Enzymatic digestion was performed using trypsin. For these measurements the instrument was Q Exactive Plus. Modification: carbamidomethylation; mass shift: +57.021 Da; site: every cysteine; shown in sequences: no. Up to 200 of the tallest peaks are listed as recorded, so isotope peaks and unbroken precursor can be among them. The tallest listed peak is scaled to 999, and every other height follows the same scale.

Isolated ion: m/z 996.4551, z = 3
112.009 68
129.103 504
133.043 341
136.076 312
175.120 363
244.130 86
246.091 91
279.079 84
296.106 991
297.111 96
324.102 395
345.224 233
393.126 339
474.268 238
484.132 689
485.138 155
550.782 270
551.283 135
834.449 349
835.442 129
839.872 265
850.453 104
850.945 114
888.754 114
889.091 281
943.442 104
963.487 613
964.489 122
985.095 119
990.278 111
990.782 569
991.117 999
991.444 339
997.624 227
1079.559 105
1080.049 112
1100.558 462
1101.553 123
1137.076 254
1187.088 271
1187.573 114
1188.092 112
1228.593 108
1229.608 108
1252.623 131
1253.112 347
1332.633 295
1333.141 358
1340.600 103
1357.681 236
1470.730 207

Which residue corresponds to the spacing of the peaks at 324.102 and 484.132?
A residue mass of 160.031, that of cysteine (C) with carbamidomethylation, matches the observed gap of 160.030.

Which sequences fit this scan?
CYCMTDDKVDKTLEQHENFVEVAR [near certain, 99%]

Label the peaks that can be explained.
991.12: prec-NH3+++ isotope | 296.11: a(2) | 484.13: b(3) | 963.49: y(8) | 990.78: prec-NH3+++ | 1100.56: y(9) | 324.10: b(2) | 175.12: y(1) | 1333.14: y(22)++ isotope | 834.45: y(7) | 133.04: a(1) | 393.13: CMT internal | 991.44: prec-NH3+++ 2nd isotope | 136.08: Y immonium | 1332.63: y(22)++ | 889.09: y(22)+++ isotope | 1187.09: y(20)++ | 550.78: y(9)++ | 474.27: y(4) | 345.22: y(3) | 1470.73: y(12) | 485.14: b(3) isotope | 551.28: y(9)++ isotope | 1252.62: y(21)++ | 1101.55: y(9) isotope | 964.49: y(8) isotope | 888.75: y(22)+++ | 1228.59: y(10) | 850.45: y(14)++ | 1340.60: y(11)-NH3 | 297.11: a(2) isotope | 244.13: DK internal